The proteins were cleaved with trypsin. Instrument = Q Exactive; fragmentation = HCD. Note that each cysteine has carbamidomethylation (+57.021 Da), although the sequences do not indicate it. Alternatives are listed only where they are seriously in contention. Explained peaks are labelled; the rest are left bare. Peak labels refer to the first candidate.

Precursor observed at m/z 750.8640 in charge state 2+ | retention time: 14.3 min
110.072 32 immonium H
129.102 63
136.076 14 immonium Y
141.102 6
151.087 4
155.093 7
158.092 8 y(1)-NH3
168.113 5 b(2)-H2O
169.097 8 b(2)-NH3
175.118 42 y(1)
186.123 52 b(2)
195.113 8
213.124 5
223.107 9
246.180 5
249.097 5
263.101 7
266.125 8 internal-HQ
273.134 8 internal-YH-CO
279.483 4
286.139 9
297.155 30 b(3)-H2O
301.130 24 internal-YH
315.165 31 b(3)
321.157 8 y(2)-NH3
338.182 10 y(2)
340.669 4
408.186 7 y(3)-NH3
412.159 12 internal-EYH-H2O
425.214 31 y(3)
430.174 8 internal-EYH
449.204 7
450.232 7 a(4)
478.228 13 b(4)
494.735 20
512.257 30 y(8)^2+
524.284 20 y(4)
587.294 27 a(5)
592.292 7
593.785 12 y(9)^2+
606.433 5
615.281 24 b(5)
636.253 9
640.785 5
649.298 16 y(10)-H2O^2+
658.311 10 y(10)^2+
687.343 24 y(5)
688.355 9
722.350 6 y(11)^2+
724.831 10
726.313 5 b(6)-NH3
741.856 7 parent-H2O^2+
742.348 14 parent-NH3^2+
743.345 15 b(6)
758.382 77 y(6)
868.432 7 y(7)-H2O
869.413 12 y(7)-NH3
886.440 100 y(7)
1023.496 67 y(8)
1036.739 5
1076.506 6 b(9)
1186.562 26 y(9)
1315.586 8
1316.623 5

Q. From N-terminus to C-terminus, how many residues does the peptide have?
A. It has 12 residues.

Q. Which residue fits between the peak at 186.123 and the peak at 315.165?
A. They sit 129.042 apart, and that matches glutamate (E) (residue mass 129.043).

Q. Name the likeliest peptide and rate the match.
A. GKEYHQAYVSYR
Match probability: 0.99
Other candidates: none

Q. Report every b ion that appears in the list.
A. b2, b3, b4, b5, b6 and b9.

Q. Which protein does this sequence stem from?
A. Alpha-2-macroglobulin isoform X2 (LOC106612536, A0ABM3FAW6), residues 706 to 717.

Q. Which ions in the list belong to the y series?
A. y1, y2, y3, y4, y5, y6, y7, y8, y9, y10 and y11.